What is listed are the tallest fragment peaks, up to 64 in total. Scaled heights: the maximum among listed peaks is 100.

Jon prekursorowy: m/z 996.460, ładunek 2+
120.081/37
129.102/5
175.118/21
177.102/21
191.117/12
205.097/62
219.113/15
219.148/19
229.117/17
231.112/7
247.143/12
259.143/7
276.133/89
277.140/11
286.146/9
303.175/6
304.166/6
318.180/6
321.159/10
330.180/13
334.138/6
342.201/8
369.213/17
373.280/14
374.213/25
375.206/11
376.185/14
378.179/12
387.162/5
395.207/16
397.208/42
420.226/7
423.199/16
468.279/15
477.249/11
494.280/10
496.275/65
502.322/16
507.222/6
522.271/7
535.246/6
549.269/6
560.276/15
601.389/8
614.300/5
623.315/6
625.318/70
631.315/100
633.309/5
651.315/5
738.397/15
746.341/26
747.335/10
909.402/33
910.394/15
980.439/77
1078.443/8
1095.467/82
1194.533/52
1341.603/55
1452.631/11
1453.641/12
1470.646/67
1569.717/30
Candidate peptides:
- GFAFVEFVDAYDAGEAQR: 99%
Modified residues: none | Formula: C91H126N22O29 | Theoretical neutral mass: 1990.9061 Da | Intensity explained: 68% | Bond coverage: 15 of 17 | Precursor neutral mass: 1990.905 Da | Order not fixed by the main ion series: G1-F2, G14-E15
Fragment assignments: 120.081 is immonium F | 175.118 is y_1 | 177.102 is a_2 | 191.117 is int FA-CO | 205.097 is b_2 | 219.113 is int FA | 219.148 is int FV-CO | 229.117 is int VE | 247.143 is int FV | 276.133 is b_3 | 303.175 is y_2 | 318.180 is int AFV | 374.213 is y_3 | 376.185 is int FVE | 395.207 is a_4 | 423.199 is b_4 | 522.271 is b_5 | 560.276 is y_5 | 623.315 is a_6 | 631.315 is y_6 | 651.315 is b_6 | 746.341 is y_7 | 909.402 is y_8 | 980.439 is y_9 | 1078.443 is y_10-NH3 | 1095.467 is y_10 | 1194.533 is y_11 | 1341.603 is y_12 | 1452.631 is y_13-H2O | 1453.641 is y_13-H2O M+1 | 1470.646 is y_13 | 1569.717 is y_14

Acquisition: Sample organism: Arabidopsis thaliana. Conditions of this sample: strain: Col-0; extract: anti-FLAG immunoprecipitation of pupylated proteins. Enzyme used for proteolysis: trypsin. The instrument was Orbitrap Fusion Lumos, and the fragmentation method was HCD.